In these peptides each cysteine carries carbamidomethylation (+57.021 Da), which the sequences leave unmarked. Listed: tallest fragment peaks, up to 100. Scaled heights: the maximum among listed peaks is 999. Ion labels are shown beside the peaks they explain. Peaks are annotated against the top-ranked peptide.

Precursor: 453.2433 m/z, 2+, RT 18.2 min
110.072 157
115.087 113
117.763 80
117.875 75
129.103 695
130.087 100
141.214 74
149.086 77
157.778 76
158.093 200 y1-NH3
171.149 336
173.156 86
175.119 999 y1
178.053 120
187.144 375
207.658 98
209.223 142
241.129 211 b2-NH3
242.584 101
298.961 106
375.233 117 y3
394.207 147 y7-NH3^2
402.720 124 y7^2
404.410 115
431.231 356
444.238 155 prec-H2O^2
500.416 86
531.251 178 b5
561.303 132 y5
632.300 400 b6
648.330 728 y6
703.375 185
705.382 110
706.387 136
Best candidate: TRSGETVR [99%]
PTMs: none; Elemental formula: C35H64N14O14; Bond coverage: 6 of 7; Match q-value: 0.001; Measured neutral mass: 904.472 Da; Residues the ladder does not order: G4-E5

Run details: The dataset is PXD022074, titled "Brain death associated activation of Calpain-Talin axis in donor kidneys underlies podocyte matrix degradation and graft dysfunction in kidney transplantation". The biological material was derived from Homo sapiens. Sample details: run type: fraction series; material: kidney cortex biopsy, pooled; fraction: gel slice 10. Proteolysis: trypsin. MS instrument: Q Exactive HF.